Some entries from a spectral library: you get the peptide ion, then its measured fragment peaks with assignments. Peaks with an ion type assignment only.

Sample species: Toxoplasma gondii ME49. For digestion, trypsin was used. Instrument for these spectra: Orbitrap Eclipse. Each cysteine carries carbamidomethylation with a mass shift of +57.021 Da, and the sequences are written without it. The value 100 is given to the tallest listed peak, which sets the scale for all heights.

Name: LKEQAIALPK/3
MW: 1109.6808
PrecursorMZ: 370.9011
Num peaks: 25
84.044 16 imm E-H2O
84.080 44 imm K-NH3
86.096 91 imm L/I
101.071 4 imm Q
101.107 4 imm K
102.054 6 imm E
129.102 47 y1-H2O
130.086 11 y1-NH3
147.113 24 y1
157.133 11 int AI-CO
185.128 7 int AI
226.155 19 y2-H2O
240.098 10 int EQ-H2O
240.134 4 int KE-H2O
242.187 5 b2
244.166 100 y2
258.108 5 int EQ
258.145 4 int KE
311.136 8 int EQA-H2O
329.146 5 int EQA
357.250 7 y3
428.288 16 y4
457.241 5 int KEQA
553.300 6 b5-NH3
570.328 6 b5
Estimated probability: 0.99